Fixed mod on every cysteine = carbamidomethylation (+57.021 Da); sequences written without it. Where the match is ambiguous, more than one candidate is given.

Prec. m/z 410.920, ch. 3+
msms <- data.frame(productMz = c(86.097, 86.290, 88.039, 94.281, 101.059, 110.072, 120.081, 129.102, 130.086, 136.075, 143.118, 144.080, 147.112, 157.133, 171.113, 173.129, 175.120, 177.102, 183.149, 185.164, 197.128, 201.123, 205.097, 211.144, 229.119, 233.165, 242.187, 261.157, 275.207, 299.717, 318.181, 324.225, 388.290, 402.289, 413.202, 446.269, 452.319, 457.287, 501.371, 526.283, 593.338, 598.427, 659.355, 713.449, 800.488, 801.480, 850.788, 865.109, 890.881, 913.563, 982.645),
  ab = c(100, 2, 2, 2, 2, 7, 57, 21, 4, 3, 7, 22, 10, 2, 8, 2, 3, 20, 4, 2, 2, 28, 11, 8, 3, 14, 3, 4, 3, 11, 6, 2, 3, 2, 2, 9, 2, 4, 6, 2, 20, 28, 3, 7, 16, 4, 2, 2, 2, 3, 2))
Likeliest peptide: LGFLSDPLLKK
How sure: 0.99
Elemental formula: C59H99N13O15
Monoisotopic mass: 1229.7384 Da
Share of listed intensity explained: 80%
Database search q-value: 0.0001
Taxon: Toxoplasma gondii
Measured neutral mass: 1229.738 Da
Residues whose order the peaks leave open: L1-G2
Peak identities: 86.10 -> imm. L/I | 120.08 -> imm. F | 201.12 -> LS internal | 598.43 -> y5 | 129.10 -> y1-H2O | 177.10 -> GF-CO internal | 800.49 -> y7 | 233.17 -> FL-CO internal | 205.10 -> GF internal | 299.72 -> y5(2+) | 147.11 -> y1 | 211.14 -> PL internal | 171.11 -> b2 | 713.45 -> y6 | 143.12 -> a2 | 318.18 -> b3 | 501.37 -> y4 | 457.29 -> y8(2+) | 261.16 -> FL internal | 183.15 -> PL-CO internal | 130.09 -> y1-NH3 | 275.21 -> y2 | 242.19 -> LK internal | 388.29 -> y3 | 913.56 -> y8 | 413.20 -> LSDP internal | 452.32 -> PLLK internal | 324.23 -> PLL internal | 173.13 -> LS-CO internal | 88.04 -> imm. D

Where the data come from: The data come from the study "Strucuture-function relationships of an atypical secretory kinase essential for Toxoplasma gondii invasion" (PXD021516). The sample material stems from Toxoplasma gondii GT1. RON4 immunoprecipitate run into SDS-PAGE gel, in-gel trypsin digestion, nanoLC (Easy nLC 1000, C18) on Q Exactive Plus Orbitrap. Proteolytic enzyme: trypsin. Run on Q Exactive Plus.